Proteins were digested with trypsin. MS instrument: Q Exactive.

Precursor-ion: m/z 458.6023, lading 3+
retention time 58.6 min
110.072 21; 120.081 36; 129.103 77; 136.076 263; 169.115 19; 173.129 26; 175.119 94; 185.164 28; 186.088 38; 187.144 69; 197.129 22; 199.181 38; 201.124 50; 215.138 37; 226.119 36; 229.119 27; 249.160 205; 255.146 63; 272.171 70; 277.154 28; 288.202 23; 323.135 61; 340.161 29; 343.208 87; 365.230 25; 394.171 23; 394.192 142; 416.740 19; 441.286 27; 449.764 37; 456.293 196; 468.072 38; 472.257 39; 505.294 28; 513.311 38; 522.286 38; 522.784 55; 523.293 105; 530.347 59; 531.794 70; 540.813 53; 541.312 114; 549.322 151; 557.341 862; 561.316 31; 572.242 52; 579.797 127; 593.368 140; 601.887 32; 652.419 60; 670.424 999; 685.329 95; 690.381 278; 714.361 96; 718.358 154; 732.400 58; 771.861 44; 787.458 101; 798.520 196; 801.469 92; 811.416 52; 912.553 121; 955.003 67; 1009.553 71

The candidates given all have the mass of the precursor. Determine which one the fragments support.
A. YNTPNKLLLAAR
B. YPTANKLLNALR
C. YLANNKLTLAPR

The answer is C. Looking at matched b and y ions, we get 2 for A, 3 for B and 9 for C.

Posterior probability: 0.99
Peak labels:
m/z 175.119: y(1)
m/z 272.171: y(2)
m/z 343.208: y(3)
m/z 456.293: y(4)
m/z 557.341: y(5)
m/z 670.424: y(6)
m/z 798.520: y(7)
m/z 549.322: y(10)^2+
m/z 277.154: b(2)
m/z 255.146: y(2)-NH3
m/z 652.419: y(6)-H2O
m/z 505.294: y(9)-NH3^2+
m/z 540.813: y(10)-NH3^2+
m/z 249.160: a(2)
m/z 186.088: internal-AN
m/z 187.144: internal-LT-CO
m/z 197.129: internal-LT-H2O
m/z 215.138: internal-LT
m/z 136.076: immonium Y